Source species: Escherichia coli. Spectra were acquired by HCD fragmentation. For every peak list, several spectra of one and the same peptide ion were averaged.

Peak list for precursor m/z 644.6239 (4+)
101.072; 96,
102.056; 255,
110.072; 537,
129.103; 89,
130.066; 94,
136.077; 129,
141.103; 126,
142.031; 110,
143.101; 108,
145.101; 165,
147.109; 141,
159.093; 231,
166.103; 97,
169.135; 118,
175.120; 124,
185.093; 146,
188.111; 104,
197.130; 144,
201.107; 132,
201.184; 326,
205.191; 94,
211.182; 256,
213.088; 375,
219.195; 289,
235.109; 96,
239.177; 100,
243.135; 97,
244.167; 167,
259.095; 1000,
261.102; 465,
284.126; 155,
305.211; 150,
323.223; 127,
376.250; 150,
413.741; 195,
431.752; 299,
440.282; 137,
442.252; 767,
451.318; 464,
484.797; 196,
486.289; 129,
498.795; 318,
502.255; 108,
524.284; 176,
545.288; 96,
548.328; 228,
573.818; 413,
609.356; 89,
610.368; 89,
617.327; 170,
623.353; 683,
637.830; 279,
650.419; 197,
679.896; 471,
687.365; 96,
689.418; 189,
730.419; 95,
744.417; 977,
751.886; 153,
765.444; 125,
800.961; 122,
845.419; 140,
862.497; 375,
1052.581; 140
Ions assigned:
451.318 → y1+ +K[iTRAQ8plex]
650.419 → y3+ +AQ
765.444 → y4+ +D
862.497 → y5+ +P
431.752 → y5++
609.356 → y8++ +EIL
524.284 → b6++
573.818 → b7++ +V
623.353 → b8++ +V
679.896 → b9++ +L
744.417 → b10++ +E
800.961 → b11++ +I
284.126 → internal-PDA
101.072 → imm Q
102.056 → imm E
305.211 → tag ion
Rank 1: [iTRAQ8plex]-LC[Carbamidomethyl]RPSEVVLEILPDAQK[iTRAQ8plex] (secure, 99%)
PTMs: an iTRAQ 8-plex tag on the N-terminus, carbamidomethylation on C2 and an iTRAQ 8-plex tag on K17 | Elemental formula: C100[13C]14H195N29[15N]2O33S | Bonds covered: 10 of 16 | From protein: Arsenate reductase (arsC, P0AB96) | Residues: 105-121 | Species: Escherichia coli | Order not shown by the fragments: L1-E6, A15-Q16